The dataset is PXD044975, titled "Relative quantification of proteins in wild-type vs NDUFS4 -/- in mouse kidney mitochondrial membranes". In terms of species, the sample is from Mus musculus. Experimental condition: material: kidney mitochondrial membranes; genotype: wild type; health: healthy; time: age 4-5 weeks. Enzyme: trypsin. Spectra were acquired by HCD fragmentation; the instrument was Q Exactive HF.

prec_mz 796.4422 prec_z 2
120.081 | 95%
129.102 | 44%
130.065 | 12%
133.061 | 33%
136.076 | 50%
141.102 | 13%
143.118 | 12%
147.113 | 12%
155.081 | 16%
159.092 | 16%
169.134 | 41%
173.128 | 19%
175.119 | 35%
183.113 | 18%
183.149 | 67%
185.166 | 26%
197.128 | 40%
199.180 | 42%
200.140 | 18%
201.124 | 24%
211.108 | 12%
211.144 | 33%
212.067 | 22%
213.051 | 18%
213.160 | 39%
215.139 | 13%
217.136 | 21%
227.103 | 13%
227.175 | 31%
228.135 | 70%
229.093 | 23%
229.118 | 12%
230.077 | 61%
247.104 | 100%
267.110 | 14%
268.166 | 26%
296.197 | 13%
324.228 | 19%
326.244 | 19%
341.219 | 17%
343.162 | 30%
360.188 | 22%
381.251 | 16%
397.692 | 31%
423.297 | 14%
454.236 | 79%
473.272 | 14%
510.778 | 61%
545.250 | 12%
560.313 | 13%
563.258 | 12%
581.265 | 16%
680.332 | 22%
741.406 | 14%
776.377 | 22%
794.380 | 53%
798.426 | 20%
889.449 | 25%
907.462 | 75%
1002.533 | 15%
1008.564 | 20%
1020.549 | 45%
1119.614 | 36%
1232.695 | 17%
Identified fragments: 133.061 [y(1)], 173.128 [internal-SI-CO], 183.113 [internal-SI-H2O], 185.166 [internal-IV-CO], 199.180 [internal-II-CO], 200.140 [internal-NI-CO], 201.124 [internal-SI], 213.160 [internal-IV], 227.175 [internal-II], 228.135 [internal-NI], 229.093 [y(2)-H2O], 230.077 [y(2)-NH3], 247.104 [y(2)], 267.110 [b(2)], 326.244 [internal-IIV], 341.219 [internal-NII], 343.162 [y(3)-NH3], 360.188 [y(3)], 397.692 [b(8)²⁺], 454.236 [b(9)²⁺], 473.272 [y(4)], 510.778 [b(10)²⁺], 560.313 [b(11)²⁺], 563.258 [b(6)-H2O], 581.265 [b(6)], 680.332 [b(7)], 776.377 [b(8)-H2O], 794.380 [b(8)], 889.449 [b(9)-H2O], 907.462 [b(9)], 1002.533 [b(10)-H2O], 1020.549 [b(10)], 1119.614 [b(11)], 1232.695 [b(12)]
ID: EHGGSIVNIIVLLNN [99%]
Modifications: none
Formula: C70H118N20O22
Monoisotopic mass: 1590.8730 Da
Mass error: -2.0 ppm
Bond coverage: 10 of 14
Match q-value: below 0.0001
Source protein: Peroxisomal trans-2-enoyl-CoA reductase (Pecr, Q99MZ7)
Position in protein: 149-163
Organism: Mus musculus
Observed mass: 1590.870 Da